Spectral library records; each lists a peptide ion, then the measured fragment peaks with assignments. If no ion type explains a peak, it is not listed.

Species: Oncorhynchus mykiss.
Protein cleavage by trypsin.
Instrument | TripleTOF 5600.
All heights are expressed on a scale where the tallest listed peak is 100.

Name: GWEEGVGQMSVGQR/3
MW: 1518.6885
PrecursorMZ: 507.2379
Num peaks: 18
216.115 26 a2
219.080 7 int(MS)
244.111 47 b2
303.173 10 y2
360.199 50 y3
373.148 16 b3
459.265 40 y4
546.296 100 y5
630.289 11 y12-NH3 2+
658.296 17 b6
677.341 53 y6
805.393 13 y7
843.377 20 b8
844.400 13 y8-H2O
845.381 16 y8-NH3
862.432 40 y8
944.463 7 y9-NH3
957.389 7 b9-NH3
Conf.: 99%

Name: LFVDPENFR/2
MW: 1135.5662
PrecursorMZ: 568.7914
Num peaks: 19
219.149 3 int(FV-CO)
227.103 1 int(PE)
233.166 32 a2
247.144 2 int(FV)
261.161 23 b2
322.190 1 y2
341.147 2 int(PEN)
360.228 2 b3
362.173 3 int(FVD)
419.200 1 y3-NH3
436.232 6 y3
475.255 3 b4
565.274 3 y4
645.300 4 y5-NH3
662.326 100 y5
760.336 1 y6-NH3
777.353 31 y6
876.424 49 y7
1023.490 8 y8
Conf.: 99%

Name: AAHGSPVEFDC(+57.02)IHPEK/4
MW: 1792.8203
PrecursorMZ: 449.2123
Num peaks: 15
261.129 76 b6 2+
276.158 16 y2
301.651 22 b7-H2O 2+
373.205 100 y3
406.181 27 b5-H2O
424.198 65 b5
521.247 43 b6
587.754 33 y9 2+
592.321 76 a7
620.315 54 b7
623.361 27 y5
749.364 17 b8
783.374 45 y6
898.420 32 y7
1045.504 32 y8
Conf.: 99%

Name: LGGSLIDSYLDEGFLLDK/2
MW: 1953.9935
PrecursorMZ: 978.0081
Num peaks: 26
201.124 10 int(SL)
202.083 14 int(GGS)
229.119 10 int(ID)
262.142 30 y2
287.173 23 a4
297.156 63 b4-H2O
302.102 11 int(DEG)
315.167 40 b4
342.204 14 int(LID)
366.128 11 int(DSY)
375.226 32 y3
410.240 44 b5-H2O
428.243 44 b5
479.215 11 int(IDSY)
488.309 22 y4
523.322 10 b6-H2O
541.340 12 b6
635.375 14 y5
692.395 40 y6
821.436 31 y7
936.471 46 y8
1049.555 49 y9
1212.620 22 y10
1299.645 42 y11
1396.662 10 y12-H2O
1414.668 100 y12
Conf.: 99%